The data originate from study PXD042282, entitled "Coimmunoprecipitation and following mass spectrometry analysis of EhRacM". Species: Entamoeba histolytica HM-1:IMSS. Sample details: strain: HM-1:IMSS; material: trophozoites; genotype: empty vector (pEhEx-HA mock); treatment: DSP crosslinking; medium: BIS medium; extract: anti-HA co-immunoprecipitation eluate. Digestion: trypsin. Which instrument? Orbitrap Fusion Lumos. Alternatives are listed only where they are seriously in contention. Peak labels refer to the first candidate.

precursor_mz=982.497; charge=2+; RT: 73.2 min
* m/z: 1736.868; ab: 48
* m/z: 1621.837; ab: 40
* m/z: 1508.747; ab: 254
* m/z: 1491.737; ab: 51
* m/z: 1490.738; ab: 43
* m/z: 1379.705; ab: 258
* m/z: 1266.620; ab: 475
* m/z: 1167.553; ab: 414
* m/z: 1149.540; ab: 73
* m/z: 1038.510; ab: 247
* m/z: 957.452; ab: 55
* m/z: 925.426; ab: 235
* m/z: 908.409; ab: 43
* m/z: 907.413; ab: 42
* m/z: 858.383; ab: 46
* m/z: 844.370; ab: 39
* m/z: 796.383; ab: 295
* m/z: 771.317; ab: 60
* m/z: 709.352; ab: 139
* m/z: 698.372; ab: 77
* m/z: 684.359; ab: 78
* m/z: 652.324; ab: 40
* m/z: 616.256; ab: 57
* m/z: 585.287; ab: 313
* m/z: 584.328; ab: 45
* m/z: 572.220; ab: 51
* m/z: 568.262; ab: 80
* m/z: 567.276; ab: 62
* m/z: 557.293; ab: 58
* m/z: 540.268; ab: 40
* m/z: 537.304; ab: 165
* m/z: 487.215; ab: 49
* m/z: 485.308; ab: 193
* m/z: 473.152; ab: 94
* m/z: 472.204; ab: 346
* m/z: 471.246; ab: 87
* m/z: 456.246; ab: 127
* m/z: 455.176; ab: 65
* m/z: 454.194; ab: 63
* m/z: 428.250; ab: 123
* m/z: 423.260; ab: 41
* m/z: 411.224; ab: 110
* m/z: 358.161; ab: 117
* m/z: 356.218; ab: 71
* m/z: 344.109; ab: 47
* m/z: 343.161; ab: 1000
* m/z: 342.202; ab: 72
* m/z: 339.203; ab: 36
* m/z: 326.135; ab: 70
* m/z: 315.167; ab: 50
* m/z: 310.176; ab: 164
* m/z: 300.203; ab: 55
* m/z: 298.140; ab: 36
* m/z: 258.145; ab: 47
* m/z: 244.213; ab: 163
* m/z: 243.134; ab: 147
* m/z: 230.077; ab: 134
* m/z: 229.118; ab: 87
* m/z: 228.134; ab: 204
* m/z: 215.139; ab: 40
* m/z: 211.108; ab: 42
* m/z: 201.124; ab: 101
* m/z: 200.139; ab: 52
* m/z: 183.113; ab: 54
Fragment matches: 343.16 = b3 | 1266.62 = y11 | 1167.55 = y10 | 472.20 = int NDIE | 585.29 = b5 | 796.38 = y7 | 1379.71 = y12 | 1508.75 = y13 | 1038.51 = y9 | 925.43 = y8 | 228.13 = b2 | 537.30 = y4 | 310.18 = y2 | 243.13 = int IE | 709.35 = y6 | 230.08 = int ND | 456.25 = b4 | 428.25 = a4 | 358.16 = int DIE | 201.12 = int DI-CO | 229.12 = int DI | 471.25 = int DIEI | 568.26 = b5-NH3 | 698.37 = b6 | 1149.54 = y10-H2O | 342.20 = int EIV | 356.22 = int IEI | 326.14 = b3-NH3 | 567.28 = b5-H2O | 557.29 = a5 | 200.14 = a2 | 1491.74 = y13-H2O isotope | 315.17 = a3 | 1736.87 = y15 | 908.41 = y8-H2O isotope | 1490.74 = y13-H2O | 907.41 = y8-H2O | 211.11 = b2-NH3 | 423.26 = y3 | 1621.84 = y14 | 215.14 = int IE-CO | 652.32 = y5
Top hit: INDIEIVELESGDNIYK - near certain
Molecular formula: C86H138N20O32
Theoretical neutral mass: 1962.9786 Da
Matched intensity: 82%
Bond coverage: 14 of 16
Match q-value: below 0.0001
Observed mass: 1962.979 Da
Residues the ladder does not order: I1-N2, Y16-K17